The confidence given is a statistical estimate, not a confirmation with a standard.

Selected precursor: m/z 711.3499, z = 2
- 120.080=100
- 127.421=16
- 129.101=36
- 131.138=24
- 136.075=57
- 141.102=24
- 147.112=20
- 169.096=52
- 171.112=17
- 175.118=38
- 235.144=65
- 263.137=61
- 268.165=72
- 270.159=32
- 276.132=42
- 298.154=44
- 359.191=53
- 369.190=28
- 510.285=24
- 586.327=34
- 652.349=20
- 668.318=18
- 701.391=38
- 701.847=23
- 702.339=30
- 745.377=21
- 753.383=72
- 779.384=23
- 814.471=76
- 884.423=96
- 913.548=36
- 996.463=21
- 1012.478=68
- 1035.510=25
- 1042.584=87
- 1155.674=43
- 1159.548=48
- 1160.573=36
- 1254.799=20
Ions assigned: {"y1 +R": 175.118, "y7": 753.383, "y8 +M": 884.423, "y9 +Q": 1012.478, "y10 +F": 1159.548, "b2 +VY": 263.137, "a2": 235.144, "prec-H2O²⁺": 702.339, "internal FQ": 276.132, "imm(F)": 120.080, "imm(Y)": 136.075}
Sequence: VYFQMTAATFSR (confident, 99%)
PTMs: none
Molecular formula: C65H96N16O18S
Theoretical neutral mass: 1420.6809 Da
Precursor error: +3.0 ppm
Intensity explained: 41%

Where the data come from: Species of origin: Caenorhabditis elegans. Conditions of this sample: material: embryos; treatment: heat stress (26 °C); extract: GFP-Trap immunoprecipitation. Protease: trypsin. Acquired on Orbitrap Exploris 480 with HCD.